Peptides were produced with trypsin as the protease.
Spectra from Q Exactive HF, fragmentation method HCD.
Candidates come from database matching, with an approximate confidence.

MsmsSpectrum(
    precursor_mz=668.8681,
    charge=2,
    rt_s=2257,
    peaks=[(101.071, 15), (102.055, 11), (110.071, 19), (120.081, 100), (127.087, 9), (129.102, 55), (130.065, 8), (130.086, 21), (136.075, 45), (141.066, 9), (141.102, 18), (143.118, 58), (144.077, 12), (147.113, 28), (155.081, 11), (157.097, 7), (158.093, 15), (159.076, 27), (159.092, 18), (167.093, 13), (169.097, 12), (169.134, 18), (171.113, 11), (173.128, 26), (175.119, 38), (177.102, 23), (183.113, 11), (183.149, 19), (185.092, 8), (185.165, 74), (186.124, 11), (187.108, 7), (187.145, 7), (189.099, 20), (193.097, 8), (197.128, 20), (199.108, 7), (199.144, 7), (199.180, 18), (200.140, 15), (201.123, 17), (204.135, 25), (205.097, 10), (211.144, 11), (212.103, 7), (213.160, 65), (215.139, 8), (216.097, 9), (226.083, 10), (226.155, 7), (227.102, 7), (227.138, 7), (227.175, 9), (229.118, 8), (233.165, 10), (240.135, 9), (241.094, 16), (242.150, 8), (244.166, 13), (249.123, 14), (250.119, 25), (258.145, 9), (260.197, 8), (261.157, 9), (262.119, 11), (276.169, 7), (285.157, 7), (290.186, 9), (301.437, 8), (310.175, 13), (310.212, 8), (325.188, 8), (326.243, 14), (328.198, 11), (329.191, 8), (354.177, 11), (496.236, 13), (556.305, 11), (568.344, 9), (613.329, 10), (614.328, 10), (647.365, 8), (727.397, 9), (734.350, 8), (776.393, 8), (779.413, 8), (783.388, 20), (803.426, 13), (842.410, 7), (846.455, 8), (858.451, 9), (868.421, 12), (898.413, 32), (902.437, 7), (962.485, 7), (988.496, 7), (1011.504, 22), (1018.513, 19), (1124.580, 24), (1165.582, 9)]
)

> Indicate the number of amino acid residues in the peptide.
Number of residues: 11.

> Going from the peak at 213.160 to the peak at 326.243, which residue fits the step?
The separation is 113.083, consistent with leucine or isoleucine (L/I) at residue mass 113.084.

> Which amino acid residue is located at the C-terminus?
Lysine, written K.

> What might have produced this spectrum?
IVLLDSSLE[Carbamidomethyl]YK
Certainty: highly likely, 90%
Alternative assignments: none

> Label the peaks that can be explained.
y1 (147.113), y2 (310.175), y3 (496.236), y6 (783.388), y7 (898.413), y8 (1011.504), y9 (1124.580), b2 (213.160), b3 (326.243), y1-H2O (129.102), y1-NH3 (130.086), a2 (185.165), Y immonium (136.075)

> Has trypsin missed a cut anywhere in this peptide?
No missed sites.

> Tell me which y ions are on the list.
y1, y2, y3, y6, y7, y8 and y9.